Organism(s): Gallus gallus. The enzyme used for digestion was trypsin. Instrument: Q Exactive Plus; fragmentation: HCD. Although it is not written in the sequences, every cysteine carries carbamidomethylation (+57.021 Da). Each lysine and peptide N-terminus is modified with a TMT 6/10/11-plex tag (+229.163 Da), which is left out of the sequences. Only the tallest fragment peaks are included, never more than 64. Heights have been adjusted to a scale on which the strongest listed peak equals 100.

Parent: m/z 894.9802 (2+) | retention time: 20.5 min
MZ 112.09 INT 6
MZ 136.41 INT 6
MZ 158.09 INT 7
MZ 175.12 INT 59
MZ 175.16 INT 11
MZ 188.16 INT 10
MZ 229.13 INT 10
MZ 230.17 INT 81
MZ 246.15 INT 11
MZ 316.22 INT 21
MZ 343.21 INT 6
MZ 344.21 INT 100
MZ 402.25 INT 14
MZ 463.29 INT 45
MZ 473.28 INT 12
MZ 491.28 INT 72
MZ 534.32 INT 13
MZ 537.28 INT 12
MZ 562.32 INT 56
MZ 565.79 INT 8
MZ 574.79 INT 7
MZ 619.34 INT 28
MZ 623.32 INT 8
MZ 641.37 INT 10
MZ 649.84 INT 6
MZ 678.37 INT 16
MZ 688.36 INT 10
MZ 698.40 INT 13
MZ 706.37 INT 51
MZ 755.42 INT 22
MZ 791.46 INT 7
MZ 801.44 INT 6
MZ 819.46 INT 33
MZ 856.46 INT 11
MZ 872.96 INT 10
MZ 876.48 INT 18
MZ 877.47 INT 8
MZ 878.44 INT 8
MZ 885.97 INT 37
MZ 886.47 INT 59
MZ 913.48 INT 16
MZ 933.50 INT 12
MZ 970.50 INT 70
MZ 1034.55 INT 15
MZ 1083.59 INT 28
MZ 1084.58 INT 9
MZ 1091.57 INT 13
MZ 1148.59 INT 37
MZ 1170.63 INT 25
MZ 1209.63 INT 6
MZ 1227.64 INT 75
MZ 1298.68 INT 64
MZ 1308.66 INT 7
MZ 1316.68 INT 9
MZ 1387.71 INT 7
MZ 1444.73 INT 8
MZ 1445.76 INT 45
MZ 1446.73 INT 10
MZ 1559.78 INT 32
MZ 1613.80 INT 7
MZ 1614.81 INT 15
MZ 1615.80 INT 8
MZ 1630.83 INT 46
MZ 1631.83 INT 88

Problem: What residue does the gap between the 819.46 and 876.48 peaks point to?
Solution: Gap: 57.02 | Match: glycine (G) | Residue mass: 57.02

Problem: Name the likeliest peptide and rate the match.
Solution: NFAGSLGGTGGPAAGVAR, 0.99

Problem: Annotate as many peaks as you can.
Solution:
- R-17 immonium, 112.09
- y(1)-17, 158.09
- y(1), 175.12
- y(2)-17, 229.13
- whole tag, 230.17
- y(2), 246.15
- a(1), 316.22
- b(1), 344.21
- y(4), 402.25
- a(2), 463.29
- y(5), 473.28
- b(2), 491.28
- a(3), 534.32
- b(3), 562.32
- b(4), 619.34
- y(7), 641.37
- y(16)^2, 649.84
- b(5)-18, 688.36
- y(8), 698.40
- b(5), 706.37
- y(9), 755.42
- a(6), 791.46
- b(6)-18, 801.44
- b(6), 819.46
- y(10), 856.46
- b(7), 876.48
- prec-18^2, 885.97
- prec-17^2, 886.47
- y(11), 913.48
- b(8), 933.50
- y(12), 970.50
- b(9), 1034.55
- y(13), 1083.59
- b(10), 1091.57
- b(11), 1148.59
- y(14), 1170.63
- y(15)-18, 1209.63
- y(15), 1227.64
- y(16), 1298.68
- b(13), 1316.68
- b(14), 1387.71
- b(15), 1444.73
- y(17), 1445.76

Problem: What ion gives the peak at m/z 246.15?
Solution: The ion at m/z 246.15 is y(2), corresponding to the last 2 residues (AR), charge 1+.

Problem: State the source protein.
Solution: Heterogeneous nuclear ribonucleoprotein M (HNRNPM, A0A8V1AIA0), residues 675 to 692.

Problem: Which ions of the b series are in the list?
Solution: b1, b2, b3, b4, b5, b6, b7, b8, b9, b10, b11, b13, b14 and b15.